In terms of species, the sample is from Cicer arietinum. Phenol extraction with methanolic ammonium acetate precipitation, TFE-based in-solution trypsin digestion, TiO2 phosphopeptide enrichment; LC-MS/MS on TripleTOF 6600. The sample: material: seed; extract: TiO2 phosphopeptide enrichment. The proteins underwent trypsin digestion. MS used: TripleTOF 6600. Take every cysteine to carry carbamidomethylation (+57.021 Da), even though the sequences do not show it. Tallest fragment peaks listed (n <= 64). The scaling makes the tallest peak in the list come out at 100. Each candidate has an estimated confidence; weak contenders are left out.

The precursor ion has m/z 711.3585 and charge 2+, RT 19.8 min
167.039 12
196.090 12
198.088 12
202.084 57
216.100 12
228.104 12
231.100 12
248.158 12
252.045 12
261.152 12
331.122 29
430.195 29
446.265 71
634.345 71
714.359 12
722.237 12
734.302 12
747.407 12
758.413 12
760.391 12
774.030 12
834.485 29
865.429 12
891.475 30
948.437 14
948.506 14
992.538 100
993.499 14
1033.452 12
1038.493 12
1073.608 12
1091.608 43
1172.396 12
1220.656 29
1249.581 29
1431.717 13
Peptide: SNEVTGSISTPTTK
Assignment confidence: 99%
Molecular formula: C58H100N16O25
Calculated mass: 1420.7046 Da
Matched intensity: 59%
Bonds covered: 7 of 13
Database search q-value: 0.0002
Protein match: Indole-3-acetic acid-amido synthetase GH3.6-like (LOC101492800, A0A1S2XDH0)
Residues: 373-386
Neutral mass: 1420.702 Da
Annotation:
ion	m/z
y10	992.538
y4	446.265
y6	634.345
b2	202.084
y11	1091.608
y9	891.475
b3	331.122
b4	430.195
y12	1220.656
y2	248.158
y11-H2O	1073.608